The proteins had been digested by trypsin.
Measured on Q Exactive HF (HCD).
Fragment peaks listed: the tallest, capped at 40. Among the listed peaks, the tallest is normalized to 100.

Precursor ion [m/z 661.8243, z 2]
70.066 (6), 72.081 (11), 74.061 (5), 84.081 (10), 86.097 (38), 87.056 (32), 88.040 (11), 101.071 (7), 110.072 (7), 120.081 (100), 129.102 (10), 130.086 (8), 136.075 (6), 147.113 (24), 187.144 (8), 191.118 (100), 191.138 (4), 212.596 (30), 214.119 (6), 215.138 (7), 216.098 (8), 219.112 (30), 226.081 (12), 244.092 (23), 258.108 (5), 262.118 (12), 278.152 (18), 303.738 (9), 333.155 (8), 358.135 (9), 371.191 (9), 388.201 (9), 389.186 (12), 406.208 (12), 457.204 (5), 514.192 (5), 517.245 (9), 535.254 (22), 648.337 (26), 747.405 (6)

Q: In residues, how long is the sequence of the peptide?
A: Length: 11 residues.

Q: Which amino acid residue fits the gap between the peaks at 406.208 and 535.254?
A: The separation is 129.046, consistent with glutamate (E) at residue mass 129.043.

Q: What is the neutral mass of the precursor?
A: The neutral mass is 1321.634 Da, from (m/z − 1.00728) × 2.

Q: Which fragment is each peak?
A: 72.081 imm V; 84.081 imm K-NH3; 86.097 imm L/I; 87.056 imm N; 101.071 imm Q; 120.081 imm F; 129.102 y1-H2O; 130.086 y1-NH3; 147.113 y1; 191.118 a2; 214.119 int. NV; 216.098 int. NE-CO; 219.112 b2; 226.081 int. NE-H2O; 244.092 int. NE; 258.108 int. EQ; 262.118 int. FN; 278.152 y2; 333.155 b3; 358.135 int. NEN; 371.191 int. IEQ; 388.201 y3-H2O; 389.186 y3-NH3; 406.208 y3; 457.204 int. NENV; 517.245 y4-H2O; 535.254 y4; 648.337 y5; 747.405 y6

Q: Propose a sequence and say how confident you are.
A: AFNENVIEQMK [0.99]

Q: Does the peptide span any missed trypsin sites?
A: Zero.